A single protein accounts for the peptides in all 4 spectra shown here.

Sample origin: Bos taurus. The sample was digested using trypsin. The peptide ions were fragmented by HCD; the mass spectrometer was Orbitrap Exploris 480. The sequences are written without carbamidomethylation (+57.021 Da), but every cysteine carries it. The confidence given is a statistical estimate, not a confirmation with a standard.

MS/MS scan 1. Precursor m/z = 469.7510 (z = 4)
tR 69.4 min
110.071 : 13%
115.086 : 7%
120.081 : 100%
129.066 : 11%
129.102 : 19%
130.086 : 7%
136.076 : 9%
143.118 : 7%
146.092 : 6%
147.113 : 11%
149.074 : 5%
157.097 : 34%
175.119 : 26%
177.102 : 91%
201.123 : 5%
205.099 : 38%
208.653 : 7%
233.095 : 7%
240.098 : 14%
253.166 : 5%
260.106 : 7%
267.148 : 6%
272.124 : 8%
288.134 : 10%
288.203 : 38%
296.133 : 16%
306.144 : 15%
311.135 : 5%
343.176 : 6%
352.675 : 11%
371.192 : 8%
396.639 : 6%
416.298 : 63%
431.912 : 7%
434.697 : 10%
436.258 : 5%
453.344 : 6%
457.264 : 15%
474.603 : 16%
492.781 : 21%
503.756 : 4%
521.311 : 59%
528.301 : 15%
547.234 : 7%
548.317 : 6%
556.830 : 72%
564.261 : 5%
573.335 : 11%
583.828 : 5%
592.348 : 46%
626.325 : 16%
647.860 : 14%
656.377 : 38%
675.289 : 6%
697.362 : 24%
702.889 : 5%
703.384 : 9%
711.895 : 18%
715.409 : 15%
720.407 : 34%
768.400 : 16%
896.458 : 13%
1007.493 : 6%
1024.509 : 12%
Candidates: {"GFTMQQAAGLRPSDLRK": 0.99}
Interpreted peaks: y1 147.113, y3 416.298, y3²⁺ 208.653, y6 715.409, y7²⁺ 436.258, y9²⁺ 521.311, y10²⁺ 556.830, y11²⁺ 592.348, y12²⁺ 656.377, y13²⁺ 720.407, b2 205.099, b3 306.144, y1-H2O 129.102, y1-NH3 130.086, y10-NH3²⁺ 548.317, y12-NH3²⁺ 647.860, y13-NH3²⁺ 711.895, b3-H2O 288.134, b5-H2O 547.234, b6-H2O 675.289, a2 177.102, internal AG 129.066, internal TM 233.095, internal MQ 260.106, immonium F 120.081

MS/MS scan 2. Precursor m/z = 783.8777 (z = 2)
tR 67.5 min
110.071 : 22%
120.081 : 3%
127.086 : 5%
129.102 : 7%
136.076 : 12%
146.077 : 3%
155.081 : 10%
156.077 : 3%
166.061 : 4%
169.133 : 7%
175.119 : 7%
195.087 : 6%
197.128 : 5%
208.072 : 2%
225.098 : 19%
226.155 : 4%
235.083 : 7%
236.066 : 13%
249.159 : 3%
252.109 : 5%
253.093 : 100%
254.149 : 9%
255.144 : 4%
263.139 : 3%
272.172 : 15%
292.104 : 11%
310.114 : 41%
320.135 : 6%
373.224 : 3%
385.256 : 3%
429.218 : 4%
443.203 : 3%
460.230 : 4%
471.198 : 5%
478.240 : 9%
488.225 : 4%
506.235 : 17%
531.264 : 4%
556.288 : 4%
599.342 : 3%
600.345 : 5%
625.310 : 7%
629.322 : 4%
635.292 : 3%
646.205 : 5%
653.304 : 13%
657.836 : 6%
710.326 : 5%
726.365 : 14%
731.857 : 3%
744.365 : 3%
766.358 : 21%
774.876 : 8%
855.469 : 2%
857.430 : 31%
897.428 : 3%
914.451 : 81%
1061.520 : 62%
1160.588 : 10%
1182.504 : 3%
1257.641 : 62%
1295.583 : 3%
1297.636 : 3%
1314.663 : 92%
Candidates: {"DHGPVFGPCSQLPR": 0.99}
Interpreted peaks: y1 175.119, y2 272.172, y3 385.256, y5 600.345, y7 857.430, y7²⁺ 429.218, y8 914.451, y9 1061.520, y9²⁺ 531.264, y10 1160.588, y11 1257.641, y11²⁺ 629.322, y12 1314.663, y12²⁺ 657.836, y13²⁺ 726.365, b2 253.093, b3 310.114, b5 506.235, b6 653.304, b7 710.326, b11 1182.504, b12 1295.583, y2-NH3 255.144, y8-NH3 897.428, y12-NH3 1297.636, b2-H2O 235.083, b3-H2O 292.104, b5-H2O 488.225, b6-H2O 635.292, a2 225.098, a5 478.240, a6 625.310, parent-H2O²⁺ 774.876, internal GP-CO 127.086, internal GP 155.081, internal PV-CO 169.133, internal HG 195.087, internal PV 197.128, internal GPV 254.149, immonium H 110.071, immonium F 120.081

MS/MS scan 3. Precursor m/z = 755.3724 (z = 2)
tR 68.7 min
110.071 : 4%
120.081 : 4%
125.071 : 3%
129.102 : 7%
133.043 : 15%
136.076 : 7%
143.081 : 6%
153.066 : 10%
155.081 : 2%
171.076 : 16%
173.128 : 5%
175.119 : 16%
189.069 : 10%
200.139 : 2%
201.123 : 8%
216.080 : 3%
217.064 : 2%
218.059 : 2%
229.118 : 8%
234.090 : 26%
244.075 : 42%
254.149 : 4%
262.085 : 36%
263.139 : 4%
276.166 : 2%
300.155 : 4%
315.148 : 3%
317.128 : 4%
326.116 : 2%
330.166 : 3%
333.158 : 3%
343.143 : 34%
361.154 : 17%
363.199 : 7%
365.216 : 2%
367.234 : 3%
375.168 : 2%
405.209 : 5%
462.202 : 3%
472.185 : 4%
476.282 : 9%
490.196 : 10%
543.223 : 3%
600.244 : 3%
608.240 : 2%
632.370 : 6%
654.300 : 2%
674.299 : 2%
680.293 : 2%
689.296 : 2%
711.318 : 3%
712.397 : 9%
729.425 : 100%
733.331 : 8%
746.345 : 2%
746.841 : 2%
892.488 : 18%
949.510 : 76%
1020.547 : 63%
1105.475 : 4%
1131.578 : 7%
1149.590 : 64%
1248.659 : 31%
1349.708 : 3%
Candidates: {"CTVEAGYPGVLSTR": 0.99}
Interpreted peaks: y1 175.119, y2 276.166, y3 363.199, y4 476.282, y6 632.370, y7 729.425, y7²⁺ 365.216, y8 892.488, y9 949.510, y10 1020.547, y11 1149.590, y12 1248.659, y13 1349.708, b2 262.085, b3 361.154, b4 490.196, y7-NH3 712.397, y11-H2O 1131.578, b2-H2O 244.075, b3-H2O 343.143, b4-H2O 472.185, b5-H2O 543.223, b6-H2O 600.244, a1 133.043, a2 234.090, a3 333.158, a4 462.202, internal PG 155.081, internal TV-CO 173.128, internal TV 201.123, internal VE 229.118, internal PGV 254.149, internal VEA 300.155, internal TVE 330.166, internal PGVL 367.234, internal GYPG 375.168, immonium Y 136.076

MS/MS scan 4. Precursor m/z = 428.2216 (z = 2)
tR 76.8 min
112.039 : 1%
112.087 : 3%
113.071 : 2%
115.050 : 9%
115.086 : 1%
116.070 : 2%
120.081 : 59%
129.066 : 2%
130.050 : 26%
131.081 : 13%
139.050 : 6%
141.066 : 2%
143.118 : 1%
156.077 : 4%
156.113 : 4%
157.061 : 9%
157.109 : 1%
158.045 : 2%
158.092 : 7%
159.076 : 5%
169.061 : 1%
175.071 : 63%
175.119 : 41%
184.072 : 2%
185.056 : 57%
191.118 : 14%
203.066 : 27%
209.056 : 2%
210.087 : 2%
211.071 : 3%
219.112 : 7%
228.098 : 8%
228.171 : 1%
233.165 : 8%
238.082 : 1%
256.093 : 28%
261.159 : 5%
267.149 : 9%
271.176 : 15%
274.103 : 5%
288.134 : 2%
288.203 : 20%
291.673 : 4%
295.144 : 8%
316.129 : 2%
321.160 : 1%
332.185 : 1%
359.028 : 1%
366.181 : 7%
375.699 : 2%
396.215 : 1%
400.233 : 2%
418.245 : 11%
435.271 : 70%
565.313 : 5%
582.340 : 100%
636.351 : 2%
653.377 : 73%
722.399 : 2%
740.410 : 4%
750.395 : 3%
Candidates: {"DSAFFLR": 0.99}
Interpreted peaks: y1 175.119, y2 288.203, y3 435.271, y4 582.340, y4²⁺ 291.673, y5 653.377, y6 740.410, b2 203.066, b3 274.103, y1-H2O 157.109, y1-NH3 158.092, y2-NH3 271.176, y3-NH3 418.245, y4-NH3 565.313, y5-NH3 636.351, y6-H2O 722.399, b2-H2O 185.056, b3-H2O 256.093, a2 175.071, internal SA-CO 131.081, internal SA-H2O 141.066, internal SA 159.076, internal AF-CO 191.118, internal AF 219.112, internal FL-CO 233.165, internal FL 261.159, internal FF-CO 267.149, internal FF 295.144, internal AFF 366.181, immonium R-NH3 112.087, immonium F 120.081

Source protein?
Retinaldehyde-binding protein 1 (RLBP1, P10123).

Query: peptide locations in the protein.
DHGPVFGPCSQLPR (29-42), DSAFFLR (92-98), CTVEAGYPGVLSTR (138-151), GFTMQQAAGLRPSDLRK (206-222).

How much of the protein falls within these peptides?
They account for 52 of the protein's 317 residues (16%).